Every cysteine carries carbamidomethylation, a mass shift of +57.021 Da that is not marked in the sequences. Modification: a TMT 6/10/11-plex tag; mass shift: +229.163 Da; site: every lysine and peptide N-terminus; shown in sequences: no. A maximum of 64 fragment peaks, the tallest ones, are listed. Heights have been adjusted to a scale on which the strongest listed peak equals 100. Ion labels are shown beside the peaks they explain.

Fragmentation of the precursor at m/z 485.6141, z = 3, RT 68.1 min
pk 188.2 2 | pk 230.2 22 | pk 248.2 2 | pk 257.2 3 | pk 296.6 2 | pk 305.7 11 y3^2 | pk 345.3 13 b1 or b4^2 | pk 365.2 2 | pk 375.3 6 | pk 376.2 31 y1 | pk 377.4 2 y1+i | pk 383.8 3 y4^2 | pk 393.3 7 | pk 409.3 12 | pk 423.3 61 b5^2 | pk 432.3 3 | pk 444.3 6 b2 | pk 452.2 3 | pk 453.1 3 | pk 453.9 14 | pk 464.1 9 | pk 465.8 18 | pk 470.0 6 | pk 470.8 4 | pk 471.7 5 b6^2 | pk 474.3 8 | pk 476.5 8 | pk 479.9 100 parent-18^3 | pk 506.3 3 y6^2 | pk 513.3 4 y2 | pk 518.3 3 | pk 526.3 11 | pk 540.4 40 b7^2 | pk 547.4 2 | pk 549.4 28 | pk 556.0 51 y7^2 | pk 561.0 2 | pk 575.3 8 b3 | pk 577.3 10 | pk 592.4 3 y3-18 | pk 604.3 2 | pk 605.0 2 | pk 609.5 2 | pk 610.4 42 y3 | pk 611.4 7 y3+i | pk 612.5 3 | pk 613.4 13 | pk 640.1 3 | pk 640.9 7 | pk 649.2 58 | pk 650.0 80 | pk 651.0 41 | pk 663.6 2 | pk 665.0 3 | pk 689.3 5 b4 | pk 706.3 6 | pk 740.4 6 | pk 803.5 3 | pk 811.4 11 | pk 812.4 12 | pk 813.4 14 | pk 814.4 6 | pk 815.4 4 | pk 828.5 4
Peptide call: DVMNRPHK 99%
Calculated monoisotopic mass: 1453.8229 Da
Precursor error: -1.7 ppm
Matched intensity: 46%
Bond coverage: 7 of 7
From protein: Bile acid-CoA:amino acid N-acyltransferase (Baat, Q63276)
Protein's organism: Rattus norvegicus
Neutral mass: 1453.820 Da

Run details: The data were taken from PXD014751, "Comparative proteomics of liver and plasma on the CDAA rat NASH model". Organism: Rattus norvegicus. The digestion used trypsin. Spectra from Orbitrap Fusion Lumos, fragmentation method CID. Low-resolution MS/MS; allow 0.5 m/z on fragment masses.